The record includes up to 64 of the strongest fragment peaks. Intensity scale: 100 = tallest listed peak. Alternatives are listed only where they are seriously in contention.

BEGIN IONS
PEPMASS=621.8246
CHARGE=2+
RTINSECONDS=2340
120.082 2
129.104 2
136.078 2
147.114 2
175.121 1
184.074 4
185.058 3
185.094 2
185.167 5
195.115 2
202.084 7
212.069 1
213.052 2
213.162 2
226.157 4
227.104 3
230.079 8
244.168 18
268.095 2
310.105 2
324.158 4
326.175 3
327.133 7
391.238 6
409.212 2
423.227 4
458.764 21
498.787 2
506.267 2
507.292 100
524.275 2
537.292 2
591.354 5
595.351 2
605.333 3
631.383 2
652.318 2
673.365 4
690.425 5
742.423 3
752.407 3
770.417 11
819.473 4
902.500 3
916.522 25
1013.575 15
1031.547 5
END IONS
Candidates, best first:
1. NDPPEVTVFPK (prob. 0.99)
Modifications: none | Chemical formula: C57H87N13O18 | Calculated mass: 1241.6292 Da | Precursor error: +4.4 ppm | Protein: HLA class II histocompatibility antigen, DP alpha 1 chain (HLA-DPA1, P20036) | Neutral mass: 1241.635 Da
Fragment matches:
imm. F	120.082
y1-H2O	129.104
y1	147.114
PP internal	195.115
a2	202.084
b2-H2O	212.069
b2-NH3	213.052
y2-H2O	226.157
PE internal	227.104
b2	230.079
y2	244.168
b3-NH3	310.105
PPE internal	324.158
PEV internal	326.175
b3	327.133
y3	391.238
PPEV internal	423.227
y8^2	458.764
y9^2	507.292
PPEVT internal	524.275
y5	591.354
PEVTVF internal	673.365
y6	690.425
y7	819.473
y8	916.522
y9	1013.575

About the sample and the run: Taxonomy: Homo sapiens. The fragmentation method was HCD.